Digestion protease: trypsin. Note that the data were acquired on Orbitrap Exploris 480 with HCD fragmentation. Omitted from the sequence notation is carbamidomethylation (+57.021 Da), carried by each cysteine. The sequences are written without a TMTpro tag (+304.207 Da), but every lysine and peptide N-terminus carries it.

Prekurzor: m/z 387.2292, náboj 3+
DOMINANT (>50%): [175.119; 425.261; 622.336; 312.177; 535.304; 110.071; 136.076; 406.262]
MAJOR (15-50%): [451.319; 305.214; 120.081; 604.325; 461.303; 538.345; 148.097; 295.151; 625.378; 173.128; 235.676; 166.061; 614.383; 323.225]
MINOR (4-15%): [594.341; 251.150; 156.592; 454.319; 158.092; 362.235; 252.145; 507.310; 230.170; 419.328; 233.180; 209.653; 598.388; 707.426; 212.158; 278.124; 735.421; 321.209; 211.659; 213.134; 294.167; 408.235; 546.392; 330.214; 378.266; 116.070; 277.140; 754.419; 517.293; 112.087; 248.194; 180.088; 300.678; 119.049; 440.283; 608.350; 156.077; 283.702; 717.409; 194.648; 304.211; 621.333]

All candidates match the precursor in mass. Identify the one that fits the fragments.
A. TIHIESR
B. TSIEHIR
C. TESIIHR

Selected: C, TESIIHR.

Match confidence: 0.99
Identified fragments: 175.119 is y1, 312.177 is y2, 156.592 is y2^2, 425.261 is y3, 213.134 is y3^2, 538.345 is y4, 625.378 is y5, 754.419 is y6, 252.145 is y6^3, 406.262 is b1, 535.304 is b2, 622.336 is b3, 735.421 is b4, 158.092 is y1-17, 294.167 is y2-18, 295.151 is y2-17, 408.235 is y3-17, 608.350 is y5-17, 517.293 is b2-18, 604.325 is b3-18, 717.409 is b4-18, 378.266 is a1, 507.310 is a2, 594.341 is a3, 707.426 is a4, 251.150 is IH internal, 110.071 is imm(H), 112.087 is imm(R-17), 305.214 is whole tag